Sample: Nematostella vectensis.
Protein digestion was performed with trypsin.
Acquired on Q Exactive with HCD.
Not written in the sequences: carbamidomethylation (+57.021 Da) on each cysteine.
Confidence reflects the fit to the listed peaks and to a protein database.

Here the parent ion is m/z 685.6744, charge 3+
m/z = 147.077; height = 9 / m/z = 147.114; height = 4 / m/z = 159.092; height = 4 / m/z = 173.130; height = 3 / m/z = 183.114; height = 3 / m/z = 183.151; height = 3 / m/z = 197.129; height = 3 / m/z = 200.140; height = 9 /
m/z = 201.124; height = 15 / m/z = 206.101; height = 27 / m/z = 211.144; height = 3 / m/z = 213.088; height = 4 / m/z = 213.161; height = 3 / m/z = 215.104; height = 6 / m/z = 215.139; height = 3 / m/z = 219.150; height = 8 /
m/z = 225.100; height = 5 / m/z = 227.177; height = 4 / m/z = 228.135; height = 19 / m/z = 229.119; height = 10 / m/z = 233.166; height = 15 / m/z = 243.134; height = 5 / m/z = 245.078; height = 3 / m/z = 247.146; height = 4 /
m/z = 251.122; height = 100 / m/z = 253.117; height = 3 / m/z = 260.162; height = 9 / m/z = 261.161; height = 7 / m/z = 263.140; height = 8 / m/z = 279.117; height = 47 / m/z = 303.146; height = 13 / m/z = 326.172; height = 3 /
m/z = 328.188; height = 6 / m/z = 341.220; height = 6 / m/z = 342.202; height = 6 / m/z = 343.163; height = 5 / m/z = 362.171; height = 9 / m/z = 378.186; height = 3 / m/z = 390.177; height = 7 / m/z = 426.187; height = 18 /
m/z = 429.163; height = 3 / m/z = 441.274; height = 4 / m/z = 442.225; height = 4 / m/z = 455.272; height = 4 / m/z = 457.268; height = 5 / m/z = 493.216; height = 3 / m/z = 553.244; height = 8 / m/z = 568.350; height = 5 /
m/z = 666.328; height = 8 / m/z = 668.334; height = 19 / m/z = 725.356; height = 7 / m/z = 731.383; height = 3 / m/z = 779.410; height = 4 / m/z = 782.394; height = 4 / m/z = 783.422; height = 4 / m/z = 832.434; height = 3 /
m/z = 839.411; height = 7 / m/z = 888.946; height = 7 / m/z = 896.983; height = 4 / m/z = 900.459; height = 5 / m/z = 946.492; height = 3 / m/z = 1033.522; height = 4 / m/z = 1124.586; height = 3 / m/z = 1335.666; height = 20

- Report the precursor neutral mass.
  It comes to 2054.001 Da, via (m/z − 1.00728) × 3.

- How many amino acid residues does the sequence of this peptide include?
  A total of 17 residues.

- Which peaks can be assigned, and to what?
  303.146,y_2 +HF
390.177,y_3 +S
553.244,y_4 +Y
666.328,y_5 +I
779.410,y_6 +I
1335.666,y_11
668.334,y_11++
725.356,y_12++ +N
839.411,y_14++ +DL
888.946,y_15++ +V
279.117,b_2 +MF
378.186,b_3 +V
493.216,b_4 +D
251.122,a_2
200.140,LN-CO internal
201.124,DL-CO internal
213.088,PD internal
215.104,VD internal
219.150,FV-CO internal
225.100,SH internal
227.177,II internal
228.135,LN internal
229.119,DL internal
247.146,FV internal
328.188,VDL internal
343.163,DLN internal
362.171,FVD internal
429.163,PDTD internal

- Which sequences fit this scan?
  MFVDLNPDTDKIIYSHF (0.99)

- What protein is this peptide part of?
  Guanine nucleotide-binding protein subunit alpha (NEMVEDRAFT_v1g242737, A7S470), residues 306 to 322.

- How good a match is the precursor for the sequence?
  Expected m/z 685.6679; deviation +9.5 ppm.

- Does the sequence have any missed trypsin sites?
  Yes, 1: after K11.

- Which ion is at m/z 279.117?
  The peak at m/z 279.117 comes from b_2, that is, the first 2 residues (MF), charge 1+.